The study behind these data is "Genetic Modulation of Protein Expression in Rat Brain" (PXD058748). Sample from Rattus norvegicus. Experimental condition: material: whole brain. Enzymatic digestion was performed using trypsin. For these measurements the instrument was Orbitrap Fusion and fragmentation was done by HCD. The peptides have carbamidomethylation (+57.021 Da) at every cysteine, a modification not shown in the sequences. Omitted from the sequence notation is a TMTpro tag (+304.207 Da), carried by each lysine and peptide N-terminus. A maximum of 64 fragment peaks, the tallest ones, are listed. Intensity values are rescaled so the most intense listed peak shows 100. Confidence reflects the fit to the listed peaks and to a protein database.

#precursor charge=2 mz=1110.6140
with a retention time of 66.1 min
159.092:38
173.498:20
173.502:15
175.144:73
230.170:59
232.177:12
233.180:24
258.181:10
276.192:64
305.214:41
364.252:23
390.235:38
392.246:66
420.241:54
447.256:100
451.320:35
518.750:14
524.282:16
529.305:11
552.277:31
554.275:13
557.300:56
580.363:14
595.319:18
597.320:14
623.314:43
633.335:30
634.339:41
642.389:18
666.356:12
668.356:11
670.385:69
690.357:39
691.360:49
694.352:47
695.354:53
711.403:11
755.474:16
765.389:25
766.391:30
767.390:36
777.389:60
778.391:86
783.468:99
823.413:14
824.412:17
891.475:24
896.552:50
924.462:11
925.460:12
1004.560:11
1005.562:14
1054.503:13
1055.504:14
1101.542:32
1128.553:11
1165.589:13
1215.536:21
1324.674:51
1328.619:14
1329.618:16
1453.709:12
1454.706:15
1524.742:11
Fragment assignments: [(451.32, "y1"), (580.36, "y2"), (711.40, "y3"), (1128.55, "y7"), (1324.67, "y9"), (420.24, "b1"), (557.30, "b2"), (670.39, "b3"), (783.47, "b4"), (896.55, "b5"), (823.41, "y4-NH3"), (392.25, "a1"), (529.31, "a2"), (642.39, "a3"), (755.47, "a4"), (305.21, "cleaved tag")]
Interpretation: DHLLIPVSNSEMEK
Match probability: 0.99
Modifications: only the fixed ones | Chemical formula: C85[13C]14H164N20[15N]4O30S | Share of listed intensity explained: 31% | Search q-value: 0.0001 | Protein's organism: Rattus norvegicus